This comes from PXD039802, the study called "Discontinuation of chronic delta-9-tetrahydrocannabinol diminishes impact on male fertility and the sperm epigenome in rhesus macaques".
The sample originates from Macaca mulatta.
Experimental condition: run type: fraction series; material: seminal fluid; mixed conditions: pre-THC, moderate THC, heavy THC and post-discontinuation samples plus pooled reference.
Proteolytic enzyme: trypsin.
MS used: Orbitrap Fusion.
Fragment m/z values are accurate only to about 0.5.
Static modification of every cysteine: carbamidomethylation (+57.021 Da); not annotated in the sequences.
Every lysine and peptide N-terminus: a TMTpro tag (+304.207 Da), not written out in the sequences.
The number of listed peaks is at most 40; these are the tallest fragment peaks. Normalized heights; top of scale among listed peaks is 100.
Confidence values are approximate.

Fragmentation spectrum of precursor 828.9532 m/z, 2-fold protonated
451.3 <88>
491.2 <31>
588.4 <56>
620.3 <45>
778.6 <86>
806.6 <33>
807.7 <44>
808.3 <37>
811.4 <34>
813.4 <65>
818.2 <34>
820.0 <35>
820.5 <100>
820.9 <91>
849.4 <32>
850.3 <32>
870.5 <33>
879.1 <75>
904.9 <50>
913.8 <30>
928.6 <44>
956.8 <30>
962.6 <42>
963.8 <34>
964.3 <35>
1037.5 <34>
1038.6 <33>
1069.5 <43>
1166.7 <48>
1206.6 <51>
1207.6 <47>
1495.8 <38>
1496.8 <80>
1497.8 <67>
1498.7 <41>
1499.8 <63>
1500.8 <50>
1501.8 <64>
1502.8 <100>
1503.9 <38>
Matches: {"WETSFNHK": "very strong, 98%"}
Formula: C64[13C]14H115N15[15N]4O20
Monoisotopic mass: 1655.8917 Da
Intensity explained: 25%
Bond coverage: 5 of 7
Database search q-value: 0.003
Peak annotations:
451.3,y1
588.4,y2
1206.6,b7
1166.7,y7
1207.6,b7 iso1
620.3,b2
1069.5,b6
820.0,prec-H2O²⁺
1037.5,y6
849.4,y4
491.2,b1